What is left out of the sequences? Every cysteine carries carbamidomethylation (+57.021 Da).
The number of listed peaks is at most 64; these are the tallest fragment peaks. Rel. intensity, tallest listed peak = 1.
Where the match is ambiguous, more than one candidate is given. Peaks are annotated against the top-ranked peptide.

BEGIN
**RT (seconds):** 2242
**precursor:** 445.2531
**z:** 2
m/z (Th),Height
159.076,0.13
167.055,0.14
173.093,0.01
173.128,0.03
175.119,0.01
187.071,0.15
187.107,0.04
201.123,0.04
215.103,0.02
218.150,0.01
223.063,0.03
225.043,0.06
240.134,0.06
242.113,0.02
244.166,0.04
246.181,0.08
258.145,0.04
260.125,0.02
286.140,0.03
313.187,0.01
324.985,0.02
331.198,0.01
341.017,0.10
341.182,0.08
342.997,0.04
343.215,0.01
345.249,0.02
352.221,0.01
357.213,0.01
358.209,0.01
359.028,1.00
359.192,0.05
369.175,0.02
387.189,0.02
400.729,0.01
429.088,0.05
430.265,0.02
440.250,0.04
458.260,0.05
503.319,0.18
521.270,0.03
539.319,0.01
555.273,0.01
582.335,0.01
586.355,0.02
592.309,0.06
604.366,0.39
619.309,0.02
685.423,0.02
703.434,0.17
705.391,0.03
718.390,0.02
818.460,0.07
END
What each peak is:
246.181 → y2
345.249 → y3
503.319 → y5
604.366 → y6
703.434 → y7
352.221 → y7 2+
818.460 → y8
187.071 → b2
286.140 → b3
387.189 → b4
586.355 → y6-H2O
685.423 → y7-H2O
343.215 → y7-H2O 2+
400.729 → y8-H2O 2+
369.175 → b4-H2O
159.076 → a2
258.145 → a3
359.192 → a4
242.113 → int(TGT-H2O)
260.125 → int(TGT)
357.213 → int(GTVV)
Call: ADVTGTVVK
Estimated probability: 0.99
Intensity explained: 41%; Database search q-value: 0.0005; Precursor neutral mass: 888.492 Da; Residues whose order the peaks leave open: G5-T6, V8-K9

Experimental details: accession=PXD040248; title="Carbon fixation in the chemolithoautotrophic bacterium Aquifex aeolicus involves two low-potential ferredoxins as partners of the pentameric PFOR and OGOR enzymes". The sample was prepared from Aquifex aeolicus. Experimental condition: strain: VF5; material: cells; medium: SME mineral medium with thiosulfate under H2/CO2; time: late exponential phase; extract: total protein extract (5% SDS), S-Trap digestion. Peptides were produced with trypsin as the protease. Spectra were recorded on Q Exactive using HCD fragmentation.